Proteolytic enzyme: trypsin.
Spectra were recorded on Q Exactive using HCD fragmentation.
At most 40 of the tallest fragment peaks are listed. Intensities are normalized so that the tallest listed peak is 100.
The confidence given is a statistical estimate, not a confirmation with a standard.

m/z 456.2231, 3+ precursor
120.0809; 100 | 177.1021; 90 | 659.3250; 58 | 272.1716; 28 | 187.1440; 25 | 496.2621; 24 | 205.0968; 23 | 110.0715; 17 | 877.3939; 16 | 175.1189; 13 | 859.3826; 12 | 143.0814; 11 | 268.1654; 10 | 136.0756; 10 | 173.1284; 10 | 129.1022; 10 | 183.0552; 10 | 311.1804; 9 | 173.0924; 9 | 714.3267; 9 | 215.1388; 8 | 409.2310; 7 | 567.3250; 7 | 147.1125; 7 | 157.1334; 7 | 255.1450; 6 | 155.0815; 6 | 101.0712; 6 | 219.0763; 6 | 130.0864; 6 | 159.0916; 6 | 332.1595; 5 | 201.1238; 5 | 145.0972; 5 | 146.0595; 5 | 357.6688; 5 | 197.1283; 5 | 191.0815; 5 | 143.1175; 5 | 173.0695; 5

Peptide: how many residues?
Peptide length = 11 residues.

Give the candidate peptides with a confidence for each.
* GFATLW[+31.9898]YSHPR (highly likely, 90%)

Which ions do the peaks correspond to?
immonium F: 120.0809
a2: 177.1021
y5: 659.3250
y2: 272.1716
int TL-28: 187.1440
y4: 496.2621
b2: 205.0968
immonium H: 110.0715
y6: 877.3939
y1: 175.1189
y6-18: 859.3826
immonium Y: 136.0756
int AT: 173.0924
int TL: 215.1388
y3: 409.2310
y2-17: 255.1450
int AT-18: 155.0815
immonium W: 159.0916
int LW[+31.9898]: 332.1595
int AT-28: 145.0972
int TL-18: 197.1283